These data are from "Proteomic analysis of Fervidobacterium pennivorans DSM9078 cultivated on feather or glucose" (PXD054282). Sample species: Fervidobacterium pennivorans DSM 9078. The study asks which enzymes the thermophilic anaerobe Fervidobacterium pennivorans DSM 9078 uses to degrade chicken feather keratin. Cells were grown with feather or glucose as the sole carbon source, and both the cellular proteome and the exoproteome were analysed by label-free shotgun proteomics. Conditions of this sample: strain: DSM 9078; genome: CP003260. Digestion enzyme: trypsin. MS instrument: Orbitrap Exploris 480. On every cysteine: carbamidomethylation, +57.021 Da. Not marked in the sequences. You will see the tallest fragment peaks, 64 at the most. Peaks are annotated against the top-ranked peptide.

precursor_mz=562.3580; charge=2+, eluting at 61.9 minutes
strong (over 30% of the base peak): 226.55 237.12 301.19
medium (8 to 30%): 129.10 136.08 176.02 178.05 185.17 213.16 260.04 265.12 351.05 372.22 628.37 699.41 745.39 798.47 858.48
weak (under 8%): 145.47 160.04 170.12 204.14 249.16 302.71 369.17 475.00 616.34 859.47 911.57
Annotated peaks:
- y6, 628.37
- y7, 699.41
- y8, 798.47
- y9, 911.57
- b2, 213.16
- y1-H2O, 129.10
- a2, 185.17
Match: LVIVAPAAEIK (0.90)
Chemical formula: C53H94N12O14; Calculated monoisotopic mass: 1122.7012 Da; Share of listed intensity explained: 20%; Backbone bonds with an ion: 4 of 10; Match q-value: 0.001; Protein match: Glycoside hydrolase family 13 (Ferpe_1722, H9UE35); Species: Fervidobacterium pennivorans; Measured neutral mass: 1122.701 Da; Residues the ladder does not order: L1-V2, P6-K11